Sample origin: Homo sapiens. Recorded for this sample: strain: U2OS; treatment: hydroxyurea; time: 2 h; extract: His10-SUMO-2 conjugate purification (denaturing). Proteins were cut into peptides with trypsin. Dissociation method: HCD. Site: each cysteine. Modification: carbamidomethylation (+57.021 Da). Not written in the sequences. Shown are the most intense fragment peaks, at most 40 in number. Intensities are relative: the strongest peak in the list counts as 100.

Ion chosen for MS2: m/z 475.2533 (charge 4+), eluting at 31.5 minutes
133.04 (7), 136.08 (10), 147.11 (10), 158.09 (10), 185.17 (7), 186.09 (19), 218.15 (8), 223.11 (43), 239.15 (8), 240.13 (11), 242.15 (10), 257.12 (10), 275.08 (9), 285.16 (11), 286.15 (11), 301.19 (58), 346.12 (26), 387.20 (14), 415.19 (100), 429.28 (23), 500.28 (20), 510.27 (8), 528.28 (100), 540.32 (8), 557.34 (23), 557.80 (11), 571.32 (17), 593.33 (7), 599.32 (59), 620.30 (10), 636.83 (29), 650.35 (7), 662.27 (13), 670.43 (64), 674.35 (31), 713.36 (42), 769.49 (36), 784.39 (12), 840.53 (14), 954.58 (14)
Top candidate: REEIANACNAVIQKPGK
Estimated probability: 99%
Other possibilities: none close
Monoisotopic mass: 1896.9840 Da
Precursor error: +0.1 ppm
Matched intensity: 82%
Bond coverage: 14 of 16
Organism: Homo sapiens
Order not fixed by the main ion series: R1-E2, P15-G16
Interpreted peaks: 133.04 (immonium C(cam)), 147.11 (y1), 158.09 (int AN-CO), 186.09 (int AN), 242.15 (int IQ), 257.12 (int ANA), 275.08 (int CN), 285.16 (int NAV), 286.15 (b2), 301.19 (y3), 346.12 (int NAC), 387.20 (a3), 415.19 (b3), 429.28 (y4), 500.28 (a4), 510.27 (b4-H2O), 528.28 (b4), 540.32 (y5-NH3), 557.34 (y5), 557.80 (y10^2), 571.32 (a5), 593.33 (y11^2), 599.32 (b5), 650.35 (y12^2), 670.43 (y6), 713.36 (b6), 769.49 (y7), 784.39 (b7), 840.53 (y8), 954.58 (y9)